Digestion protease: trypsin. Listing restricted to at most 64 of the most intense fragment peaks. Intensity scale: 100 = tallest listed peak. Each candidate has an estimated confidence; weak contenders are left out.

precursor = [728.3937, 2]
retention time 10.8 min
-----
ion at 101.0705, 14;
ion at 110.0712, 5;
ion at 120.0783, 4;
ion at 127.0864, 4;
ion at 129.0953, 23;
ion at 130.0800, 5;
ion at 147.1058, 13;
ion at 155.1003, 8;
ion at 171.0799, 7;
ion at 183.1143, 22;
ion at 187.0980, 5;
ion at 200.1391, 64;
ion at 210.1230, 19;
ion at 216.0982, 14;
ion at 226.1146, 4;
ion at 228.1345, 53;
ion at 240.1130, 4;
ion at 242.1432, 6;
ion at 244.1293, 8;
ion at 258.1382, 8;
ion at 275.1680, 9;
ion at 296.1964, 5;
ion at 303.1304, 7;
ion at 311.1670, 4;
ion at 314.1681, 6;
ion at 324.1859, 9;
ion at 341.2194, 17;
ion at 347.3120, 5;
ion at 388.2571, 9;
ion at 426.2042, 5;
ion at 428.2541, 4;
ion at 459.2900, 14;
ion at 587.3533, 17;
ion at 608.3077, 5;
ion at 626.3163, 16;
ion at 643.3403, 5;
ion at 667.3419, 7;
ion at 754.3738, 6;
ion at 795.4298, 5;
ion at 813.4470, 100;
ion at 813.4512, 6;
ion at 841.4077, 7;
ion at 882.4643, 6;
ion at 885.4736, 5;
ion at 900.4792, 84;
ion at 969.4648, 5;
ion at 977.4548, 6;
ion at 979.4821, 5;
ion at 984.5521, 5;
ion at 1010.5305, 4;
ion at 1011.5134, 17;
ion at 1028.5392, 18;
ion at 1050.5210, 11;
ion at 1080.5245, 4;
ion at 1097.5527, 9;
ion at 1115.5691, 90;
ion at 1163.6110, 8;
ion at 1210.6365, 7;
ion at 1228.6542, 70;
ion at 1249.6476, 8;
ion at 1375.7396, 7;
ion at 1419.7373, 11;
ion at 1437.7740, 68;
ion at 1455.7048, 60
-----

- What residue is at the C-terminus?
  Residue: lysine (K).

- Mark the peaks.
  - 275.1680: y2
- 388.2571: y3
- 459.2900: y4
- 587.3533: y6
- 813.4470: y8
- 900.4792: y9
- 1028.5392: y10
- 1115.5691: y11
- 1228.6542: y12
- 228.1345: b2
- 341.2194: b3
- 428.2541: b4
- 643.3403: b6
- 795.4298: y8-H2O
- 882.4643: y9-H2O
- 1010.5305: y10-H2O
- 1011.5134: y10-NH3
- 1097.5527: y11-H2O
- 1210.6365: y12-H2O
- 210.1230: b2-H2O
- 626.3163: b6-NH3
- 979.4821: b10-H2O
- 1050.5210: b11-H2O
- 1163.6110: b12-H2O
- 101.0705: a1
- 200.1391: a2
- 216.0982: internal SQ
- 303.1304: internal SQS

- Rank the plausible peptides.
  1. QVISQSPEGAALQK [very strong, 99%]